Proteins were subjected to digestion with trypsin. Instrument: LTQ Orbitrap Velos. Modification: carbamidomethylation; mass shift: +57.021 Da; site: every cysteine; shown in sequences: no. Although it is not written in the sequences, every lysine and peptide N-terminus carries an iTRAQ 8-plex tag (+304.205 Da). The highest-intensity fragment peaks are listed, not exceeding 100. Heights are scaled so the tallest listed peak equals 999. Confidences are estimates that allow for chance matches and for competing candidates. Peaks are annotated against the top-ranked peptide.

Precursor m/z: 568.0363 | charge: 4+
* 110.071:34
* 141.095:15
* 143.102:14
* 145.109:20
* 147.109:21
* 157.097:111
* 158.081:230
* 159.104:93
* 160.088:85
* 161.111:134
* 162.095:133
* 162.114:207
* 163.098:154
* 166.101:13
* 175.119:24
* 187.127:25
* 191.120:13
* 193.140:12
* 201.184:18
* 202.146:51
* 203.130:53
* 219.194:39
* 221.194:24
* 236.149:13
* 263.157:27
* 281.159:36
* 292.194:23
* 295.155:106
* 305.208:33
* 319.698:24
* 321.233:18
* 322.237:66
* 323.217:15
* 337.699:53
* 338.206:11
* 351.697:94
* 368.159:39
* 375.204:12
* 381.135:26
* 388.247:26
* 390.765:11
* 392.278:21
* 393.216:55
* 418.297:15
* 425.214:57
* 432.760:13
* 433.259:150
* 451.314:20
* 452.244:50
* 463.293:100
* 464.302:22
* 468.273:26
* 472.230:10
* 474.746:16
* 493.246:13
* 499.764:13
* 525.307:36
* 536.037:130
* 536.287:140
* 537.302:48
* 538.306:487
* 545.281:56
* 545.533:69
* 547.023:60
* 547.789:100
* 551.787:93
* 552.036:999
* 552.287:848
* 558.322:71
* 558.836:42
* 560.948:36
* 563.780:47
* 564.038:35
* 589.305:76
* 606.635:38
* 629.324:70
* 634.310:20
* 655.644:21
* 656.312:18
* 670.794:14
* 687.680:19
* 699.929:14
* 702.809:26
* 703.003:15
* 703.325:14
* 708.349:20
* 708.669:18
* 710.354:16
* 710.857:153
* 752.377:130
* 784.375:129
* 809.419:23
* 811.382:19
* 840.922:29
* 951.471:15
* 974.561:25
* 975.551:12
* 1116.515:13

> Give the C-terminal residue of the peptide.
Arginine, symbol R.

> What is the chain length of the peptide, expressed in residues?
A total of 13 residues.

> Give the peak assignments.
110.071  H immonium
175.119  y1
295.155  b2 2+
351.697  b3 2+
425.214  b4 2+
433.259  y5 2+
452.244  b1
525.307  b2-CH4SO
547.789  y7 2+
552.036  p-CH4SO 4+
552.287  p-CH4SO 4+ 13C
560.948  y11 3+
563.780  p-NH3 4+
589.305  b2
606.635  y12 3+
629.324  y8 2+
702.809  b8 2+
710.857  y9 2+
752.377  y10-CH4SO 2+
784.375  y10 2+
840.922  y11 2+

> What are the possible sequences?
M[+15.9949]HLM[+15.9949]YYNDSNGKR
Chance of being right: 0.99

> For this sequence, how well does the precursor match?
The error is -3.5 ppm relative to the theoretical m/z of 568.0383.

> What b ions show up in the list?
b1, b2, b3, b4 and b8.

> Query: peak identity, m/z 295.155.
For m/z 295.155, the assignment is b2 2+: the first 2 residues (MH), charge 2+.

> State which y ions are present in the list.
y1, y5, y7, y8, y9, y10, y11 and y12.